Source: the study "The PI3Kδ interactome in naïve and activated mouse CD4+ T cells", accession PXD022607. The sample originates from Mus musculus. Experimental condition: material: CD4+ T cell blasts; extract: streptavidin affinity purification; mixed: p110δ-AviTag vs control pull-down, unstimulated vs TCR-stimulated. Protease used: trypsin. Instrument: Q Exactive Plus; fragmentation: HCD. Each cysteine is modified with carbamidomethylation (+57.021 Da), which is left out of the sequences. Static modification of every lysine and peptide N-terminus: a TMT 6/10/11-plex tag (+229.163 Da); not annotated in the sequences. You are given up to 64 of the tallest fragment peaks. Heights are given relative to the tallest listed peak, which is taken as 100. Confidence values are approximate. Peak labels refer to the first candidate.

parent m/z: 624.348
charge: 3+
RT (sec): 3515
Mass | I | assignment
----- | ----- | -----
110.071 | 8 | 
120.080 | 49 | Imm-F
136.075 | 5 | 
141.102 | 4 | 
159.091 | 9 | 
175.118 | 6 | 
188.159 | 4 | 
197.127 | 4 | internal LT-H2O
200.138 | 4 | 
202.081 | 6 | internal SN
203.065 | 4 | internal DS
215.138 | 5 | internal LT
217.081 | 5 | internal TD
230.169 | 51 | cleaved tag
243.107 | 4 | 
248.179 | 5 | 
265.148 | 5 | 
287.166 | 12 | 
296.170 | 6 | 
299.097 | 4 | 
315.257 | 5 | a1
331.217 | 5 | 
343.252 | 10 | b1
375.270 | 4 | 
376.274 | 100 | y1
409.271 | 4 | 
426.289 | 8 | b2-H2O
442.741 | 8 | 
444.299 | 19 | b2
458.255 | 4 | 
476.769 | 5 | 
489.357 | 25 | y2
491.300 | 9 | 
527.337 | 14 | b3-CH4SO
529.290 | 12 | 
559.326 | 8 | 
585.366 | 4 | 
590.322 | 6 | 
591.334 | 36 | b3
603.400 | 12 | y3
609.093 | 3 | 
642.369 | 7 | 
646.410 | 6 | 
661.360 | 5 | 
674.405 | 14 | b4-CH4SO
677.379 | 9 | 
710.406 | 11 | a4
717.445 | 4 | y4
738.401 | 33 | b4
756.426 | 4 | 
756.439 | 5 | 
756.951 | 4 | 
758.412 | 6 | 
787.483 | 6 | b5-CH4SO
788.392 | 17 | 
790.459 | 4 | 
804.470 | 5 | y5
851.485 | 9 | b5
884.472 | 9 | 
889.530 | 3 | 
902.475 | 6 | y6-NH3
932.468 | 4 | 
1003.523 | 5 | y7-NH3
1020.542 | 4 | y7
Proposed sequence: LTM[Oxidation]FLTDSNNIK
Confidence in the match: confident, 99%
PTMs: oxidation on M3
Molecular formula: C77[13C]8H141N17[15N]2O25S
Theoretical neutral mass: 1870.0276 Da
Intensity explained: 66%
From protein: Lysine--tRNA ligase (Kars1, Q99MN1)
Species: Mus musculus
Order not fixed by the main ion series: T6-D7